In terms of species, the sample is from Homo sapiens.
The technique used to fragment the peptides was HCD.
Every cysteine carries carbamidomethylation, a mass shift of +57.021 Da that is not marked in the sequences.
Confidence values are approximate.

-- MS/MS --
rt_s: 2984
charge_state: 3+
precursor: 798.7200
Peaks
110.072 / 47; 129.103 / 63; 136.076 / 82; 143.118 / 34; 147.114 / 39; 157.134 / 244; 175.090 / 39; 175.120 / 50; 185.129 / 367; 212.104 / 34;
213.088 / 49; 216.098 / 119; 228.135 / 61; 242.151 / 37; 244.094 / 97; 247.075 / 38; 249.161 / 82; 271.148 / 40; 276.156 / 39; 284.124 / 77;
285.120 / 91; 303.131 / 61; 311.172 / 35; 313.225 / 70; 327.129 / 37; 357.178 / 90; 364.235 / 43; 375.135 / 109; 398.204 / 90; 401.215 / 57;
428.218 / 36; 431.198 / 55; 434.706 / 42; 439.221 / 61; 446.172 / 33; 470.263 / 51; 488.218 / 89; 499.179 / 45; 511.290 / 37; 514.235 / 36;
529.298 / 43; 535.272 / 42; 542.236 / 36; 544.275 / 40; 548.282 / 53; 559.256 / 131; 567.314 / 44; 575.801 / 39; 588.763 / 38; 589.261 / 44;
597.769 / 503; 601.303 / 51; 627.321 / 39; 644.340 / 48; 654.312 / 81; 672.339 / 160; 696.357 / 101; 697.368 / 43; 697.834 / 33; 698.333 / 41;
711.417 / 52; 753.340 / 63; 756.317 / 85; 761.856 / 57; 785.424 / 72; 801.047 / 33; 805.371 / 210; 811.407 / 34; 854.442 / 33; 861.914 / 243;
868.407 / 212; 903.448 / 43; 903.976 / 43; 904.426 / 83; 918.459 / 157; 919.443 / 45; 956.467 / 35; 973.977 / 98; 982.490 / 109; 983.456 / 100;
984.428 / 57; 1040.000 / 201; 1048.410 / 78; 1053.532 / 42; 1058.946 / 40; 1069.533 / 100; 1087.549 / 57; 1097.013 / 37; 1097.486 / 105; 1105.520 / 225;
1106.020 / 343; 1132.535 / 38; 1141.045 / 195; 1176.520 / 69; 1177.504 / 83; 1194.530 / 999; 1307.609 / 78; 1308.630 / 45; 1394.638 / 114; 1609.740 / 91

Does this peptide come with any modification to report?
None to report.

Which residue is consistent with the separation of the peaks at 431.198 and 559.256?
Difference 128.058, in line with glutamine (Q) (residue mass 128.059).

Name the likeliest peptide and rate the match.
IAMDQLLSQSLPNDGDEKYEK
Confidence: 90%

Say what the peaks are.
  1194.530 y10
  597.769 y10 2+
  185.129 b2
  1106.020 y19 2+ 13C
  157.134 a2
  861.914 y15 2+
  1105.520 y19 2+
  868.407 y7
  805.371 y14 2+
  1040.000 y18 2+
  1141.045 y20 2+
  672.339 b6
  918.459 y16 2+
  559.256 b5
  216.098 int(SQ)
  1394.638 y12
  982.490 y17 2+
  375.135 int(MDQ)
  1097.486 y9
  696.357 y5
  1069.533 b10-H2O
  973.977 y17-NH3 2+
  244.094 int(DQ)
  285.120 int(SQS-H2O)
  1609.740 y14
  357.178 int(DQL)
  488.218 int(MDQL)
  1177.504 y10-NH3
  136.076 Y immonium
  654.312 y11 2+
  1307.609 y11
  785.424 b7
  1176.520 y10-H2O
  753.340 y13-NH3 2+
  129.103 y1-H2O
  439.221 y3
  303.131 int(SQS)
  761.856 y13 2+
  1087.549 b10
  431.198 b4
  470.263 int(DQLL)
  499.179 int(PNDGD)
  589.261 y10-NH3 2+
  567.314 y4
  434.706 y7 2+
  698.333 y12 2+ 13C
  276.156 y2
  147.114 y1
  588.763 y10-H2O 2+
  1132.535 y20-NH3 2+
  247.075 int(MD)
  1097.013 y19-NH3 2+
  327.129 int(PND)
  242.151 int(QL)
  212.104 int(PN)
  697.834 y12 2+
  854.442 b8-H2O
  446.172 int(AMDQ)

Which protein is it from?
Programmed cell death protein 2-like (PDCD2L, Q9BRP1), residues 220 to 240.

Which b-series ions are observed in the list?
b2, b4, b5, b6, b7 and b10.